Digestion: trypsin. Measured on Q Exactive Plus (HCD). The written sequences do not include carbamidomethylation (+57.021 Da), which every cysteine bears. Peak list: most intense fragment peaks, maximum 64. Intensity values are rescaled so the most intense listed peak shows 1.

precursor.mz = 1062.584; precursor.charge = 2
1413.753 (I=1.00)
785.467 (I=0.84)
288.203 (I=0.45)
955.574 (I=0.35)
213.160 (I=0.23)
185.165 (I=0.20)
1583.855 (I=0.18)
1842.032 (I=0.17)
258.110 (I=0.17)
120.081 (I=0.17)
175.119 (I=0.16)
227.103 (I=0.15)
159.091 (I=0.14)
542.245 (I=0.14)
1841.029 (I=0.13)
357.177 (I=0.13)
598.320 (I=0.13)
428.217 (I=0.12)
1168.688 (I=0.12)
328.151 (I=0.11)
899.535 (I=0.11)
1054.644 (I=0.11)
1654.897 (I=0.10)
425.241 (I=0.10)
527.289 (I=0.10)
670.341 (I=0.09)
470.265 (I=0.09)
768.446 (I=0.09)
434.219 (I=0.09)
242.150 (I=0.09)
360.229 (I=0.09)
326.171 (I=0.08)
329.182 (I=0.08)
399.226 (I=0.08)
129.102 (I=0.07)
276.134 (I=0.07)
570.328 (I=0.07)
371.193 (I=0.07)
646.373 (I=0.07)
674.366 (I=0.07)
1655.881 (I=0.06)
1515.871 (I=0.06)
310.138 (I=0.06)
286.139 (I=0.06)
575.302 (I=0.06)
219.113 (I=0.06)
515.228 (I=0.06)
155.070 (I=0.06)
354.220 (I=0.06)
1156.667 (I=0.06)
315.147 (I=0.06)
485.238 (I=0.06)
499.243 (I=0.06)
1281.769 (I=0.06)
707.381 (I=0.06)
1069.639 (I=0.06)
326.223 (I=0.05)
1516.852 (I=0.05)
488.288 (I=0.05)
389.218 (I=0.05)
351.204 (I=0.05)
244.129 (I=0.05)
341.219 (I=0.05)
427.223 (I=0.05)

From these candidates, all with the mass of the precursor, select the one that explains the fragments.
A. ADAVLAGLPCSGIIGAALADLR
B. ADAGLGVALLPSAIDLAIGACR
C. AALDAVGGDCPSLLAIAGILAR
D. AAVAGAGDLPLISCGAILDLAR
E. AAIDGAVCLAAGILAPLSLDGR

Candidate A. b and y ions matched to peaks: 13 for A, 4 for B, 4 for C, 2 for D and 6 for E.

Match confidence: good, 90%
Annotated peaks: 175.12 y1, 242.15 internal LAG, 258.11 b3, 286.14 internal DAV, 288.20 y2, 329.18 a4, 341.22 internal VLAG, 357.18 b4, 371.19 internal ALAD, 399.23 internal DAVL, 470.27 b5, 515.23 internal PCSGI, 570.33 y5-NH3, 598.32 b7, 707.38 y14++, 899.54 y9, 1069.64 y11, 1156.67 y12, 1413.75 y14, 1583.86 y16, 1654.90 y17